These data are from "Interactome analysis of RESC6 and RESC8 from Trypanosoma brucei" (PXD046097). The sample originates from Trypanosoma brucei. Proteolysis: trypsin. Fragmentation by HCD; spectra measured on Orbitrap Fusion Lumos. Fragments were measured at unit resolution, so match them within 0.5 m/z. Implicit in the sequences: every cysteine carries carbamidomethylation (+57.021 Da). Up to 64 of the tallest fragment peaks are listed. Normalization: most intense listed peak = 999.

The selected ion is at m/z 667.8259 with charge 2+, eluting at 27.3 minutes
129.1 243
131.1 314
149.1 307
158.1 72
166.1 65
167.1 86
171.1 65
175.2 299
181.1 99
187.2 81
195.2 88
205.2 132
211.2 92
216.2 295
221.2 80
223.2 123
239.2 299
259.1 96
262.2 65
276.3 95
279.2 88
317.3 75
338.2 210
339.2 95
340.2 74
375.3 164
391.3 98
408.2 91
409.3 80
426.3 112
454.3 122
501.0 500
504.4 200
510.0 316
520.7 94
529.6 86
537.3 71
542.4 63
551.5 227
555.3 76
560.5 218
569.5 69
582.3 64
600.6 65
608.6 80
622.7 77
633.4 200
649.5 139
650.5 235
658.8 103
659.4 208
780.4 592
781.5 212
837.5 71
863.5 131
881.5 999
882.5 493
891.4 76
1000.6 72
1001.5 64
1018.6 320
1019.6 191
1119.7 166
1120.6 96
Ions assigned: y1 (175.2), y2 (276.3), y3 (375.3), y4 (504.4), y5 (633.4), y6 (780.4), y7 (881.5), y8 (1018.6), y8(2+) (510.0), y9 (1119.7), y9(2+) (560.5), b2 (216.2), b4 (454.3), b5 (555.3), y1-17 (158.1), y2-17 (259.1), y7-18 (863.5), y8-18 (1000.6), y8-18(2+) (501.0), y9-18(2+) (551.5), b5-18 (537.3), a4 (426.3), precursor-18(2+) (658.8), y6+i (781.5), y7+i (882.5), y8+i (1019.6), y9+i (1120.6)
First choice: TNTHTFEEVTR, 99%
Modified residues: none; Chemical formula: C56H87N17O21; Error: +8.2 ppm; Intensity explained: 60%; Backbone bonds with an ion: 9 of 10; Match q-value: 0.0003; Protein match: Amino acid transporter, putative (Tb08.28A12.320, Q57WK0); Position in protein: 122-132; Protein's organism: Trypanosoma brucei; Measured neutral mass: 1333.637 Da; Residues the ladder does not order: T1-N2